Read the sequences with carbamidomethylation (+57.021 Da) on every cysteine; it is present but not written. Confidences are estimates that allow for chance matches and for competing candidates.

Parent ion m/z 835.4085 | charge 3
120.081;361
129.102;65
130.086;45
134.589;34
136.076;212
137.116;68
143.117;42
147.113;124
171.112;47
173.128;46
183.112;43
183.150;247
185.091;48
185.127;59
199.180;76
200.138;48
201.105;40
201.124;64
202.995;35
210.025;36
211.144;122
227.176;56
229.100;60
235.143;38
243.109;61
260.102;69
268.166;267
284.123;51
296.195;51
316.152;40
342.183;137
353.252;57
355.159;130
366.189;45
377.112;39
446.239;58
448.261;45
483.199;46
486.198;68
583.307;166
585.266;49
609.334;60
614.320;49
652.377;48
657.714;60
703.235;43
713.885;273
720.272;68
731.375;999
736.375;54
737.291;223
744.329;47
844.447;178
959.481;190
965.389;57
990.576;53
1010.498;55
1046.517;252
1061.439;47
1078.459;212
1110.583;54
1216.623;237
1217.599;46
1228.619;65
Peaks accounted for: 147.11 y1 | 448.26 y4 | 731.38 y7 | 366.19 y7++ | 844.45 y8 | 959.48 y9 | 1046.52 y10 | 1216.62 y12 | 713.89 y14++ | 129.10 y1-H2O | 130.09 y1-NH3 | 268.17 internal-PIG | 284.12 internal-PGE | 316.15 internal-LSD | 342.18 internal-PML | 355.16 internal-PGEA | 486.20 internal-PGEAM | 583.31 internal-PIGLSD | 585.27 internal-PGEAMV | 136.08 imm Y
Rank 1: [Acetyl]-YCENQPMLPIGLSDIPGEAMVK
Conf.: 0.90
Modified residues: acetylation on the N-terminus | Molecular formula: C109H174N26O35S3 | Calculated monoisotopic mass: 2503.1797 Da | Precursor error: +9.6 ppm | Explained intensity: 53% | Cleavages seen: 8 of 21 | Protein match: Casein kinase II subunit beta (CSNK2B, P67870) | Precursor neutral mass: 2503.204 Da | Residues whose order the peaks leave open: Y1-L8, P9-I10, G11-L12, P16-E18, A19-V21

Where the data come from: organism=Homo sapiens. Conditions of this sample: material: UPS1 protein standard spike-in; dose: 600 fmol UPS1; method: Q Exactive shotgun LC-MS/MS. The spectra were recorded with HCD fragmentation.